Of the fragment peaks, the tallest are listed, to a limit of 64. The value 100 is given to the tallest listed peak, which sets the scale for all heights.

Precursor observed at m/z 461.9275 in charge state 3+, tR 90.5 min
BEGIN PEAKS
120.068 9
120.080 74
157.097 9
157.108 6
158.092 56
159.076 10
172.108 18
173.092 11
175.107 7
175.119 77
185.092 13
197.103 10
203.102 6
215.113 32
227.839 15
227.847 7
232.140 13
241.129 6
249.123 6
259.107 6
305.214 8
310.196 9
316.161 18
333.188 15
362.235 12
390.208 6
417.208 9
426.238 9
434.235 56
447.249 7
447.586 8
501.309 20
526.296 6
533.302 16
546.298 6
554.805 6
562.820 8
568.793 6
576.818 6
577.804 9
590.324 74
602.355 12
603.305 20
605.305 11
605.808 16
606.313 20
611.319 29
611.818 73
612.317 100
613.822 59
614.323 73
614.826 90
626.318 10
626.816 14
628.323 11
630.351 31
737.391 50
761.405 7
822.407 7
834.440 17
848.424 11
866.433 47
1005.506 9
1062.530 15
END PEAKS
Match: [TMTpro]-GREFGVTTGR
Match confidence: very strong
Next best: -
Formula: C53[13C]7H99N17[15N]2O18 | Calculated mass: 1382.7591 Da | Matched intensity: 50% | Bonds covered: 9 of 9 | Taxon: Homo sapiens | Neutral mass: 1382.761 Da
Fragment matches: 175.119 (y1), 120.080 (immonium F), 590.324 (y6), 158.092 (y1-NH3), 434.235 (y4), 737.391 (y7), 866.433 (y8), 215.113 (y2-NH3), 630.351 (b3-NH3), 501.309 (b2-NH3), 316.161 (y3-NH3), 834.440 (b5-NH3), 533.302 (y5), 333.188 (y3), 232.140 (y2), 185.092 (int(TT-H2O)), 362.235 (b1), 848.424 (y8-H2O), 159.076 (int(TG)), 417.208 (y4-NH3), 426.238 (b5^2), 157.097 (int(GV)), 1005.506 (y9-NH3), 305.214 (tag ion), 175.107 (int(TT-CO)), 157.108 (y1-H2O), 526.296 (b7^2), 203.102 (int(TT)), 576.818 (b8^2)

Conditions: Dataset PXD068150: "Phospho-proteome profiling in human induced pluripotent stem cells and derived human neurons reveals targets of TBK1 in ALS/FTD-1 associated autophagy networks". Sampled organism(s): Homo sapiens. Recorded for this sample: method: TMTpro 18-plex, Orbitrap HCD MS2. Protease for the digest: trypsin. Fragmentation = HCD.